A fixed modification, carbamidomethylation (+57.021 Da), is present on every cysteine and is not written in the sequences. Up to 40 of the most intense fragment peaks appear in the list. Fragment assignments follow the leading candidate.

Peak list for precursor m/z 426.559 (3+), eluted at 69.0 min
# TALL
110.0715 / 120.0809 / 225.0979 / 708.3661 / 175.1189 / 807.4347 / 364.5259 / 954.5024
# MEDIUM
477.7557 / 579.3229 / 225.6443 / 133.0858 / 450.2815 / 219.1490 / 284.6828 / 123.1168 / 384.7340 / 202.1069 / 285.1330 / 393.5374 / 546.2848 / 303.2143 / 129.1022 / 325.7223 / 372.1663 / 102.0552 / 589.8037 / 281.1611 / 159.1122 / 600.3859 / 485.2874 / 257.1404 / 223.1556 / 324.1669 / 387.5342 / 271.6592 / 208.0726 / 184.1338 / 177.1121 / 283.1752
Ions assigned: 102.0552 immonium E; 110.0715 immonium H; 120.0809 immonium F; 159.1122 a(2); 175.1189 y(1); 225.0979 internal SH; 225.6443 y(3)++; 257.1404 internal HF-CO; 281.1611 y(4)-H2O++; 285.1330 internal HF; 303.2143 y(2); 324.1669 b(3); 364.5259 y(8)+++; 372.1663 internal SHF; 393.5374 y(9)+++; 450.2815 y(3); 477.7557 y(7)++; 546.2848 y(8)++; 579.3229 y(4); 589.8037 y(9)++; 708.3661 y(5); 807.4347 y(6); 954.5024 y(7)
Proposed peptide: VSHFVEEFKR
Confidence: secure
Alternatives: nothing close
PTMs: none
Chemical formula: C59H88N16O16
Explained intensity: 71%
Cleavages seen: 9 of 9
Taxon: Homo sapiens
Order taken from the database: none

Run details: Source organism: Homo sapiens. Sample conditions: material: ejaculated spermatozoa. Spectra were acquired by HCD fragmentation.